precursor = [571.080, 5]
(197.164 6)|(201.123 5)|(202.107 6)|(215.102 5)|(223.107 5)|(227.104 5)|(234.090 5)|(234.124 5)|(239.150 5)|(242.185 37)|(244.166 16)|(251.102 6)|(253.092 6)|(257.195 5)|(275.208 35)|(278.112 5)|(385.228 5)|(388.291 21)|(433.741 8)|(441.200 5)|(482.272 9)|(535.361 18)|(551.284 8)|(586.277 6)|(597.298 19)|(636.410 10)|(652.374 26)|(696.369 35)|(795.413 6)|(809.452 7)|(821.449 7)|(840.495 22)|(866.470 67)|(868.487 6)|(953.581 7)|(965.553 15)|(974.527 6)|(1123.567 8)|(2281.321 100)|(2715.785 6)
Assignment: [Carbamidomethyl]-LVRPEVDVM[Oxidation]C[Carbamidomethyl]TAFHDNEETFLKK (0.35)
Annotated peaks: 215.102 is internal VD, 227.104 is internal PE, 242.185 is a2, 253.092 is internal HD, 257.195 is y2-H2O, 275.208 is y2, 388.291 is y3, 433.741 is b7++, 441.200 is internal PEVD, 482.272 is internal VRPE, 535.361 is y4, 636.410 is y5, 652.374 is b5, 866.470 is b7, 965.553 is b8, 1123.567 is y9

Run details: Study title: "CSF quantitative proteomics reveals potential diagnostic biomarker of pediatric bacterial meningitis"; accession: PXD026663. Sample source (organism): Homo sapiens. Experimental condition: material: cerebrospinal fluid. Enzyme used for proteolysis: trypsin. Which instrument? Q Exactive. These are deconvoluted peaks, so an ion of higher charge, the precursor included, can appear at its 1+ m/z.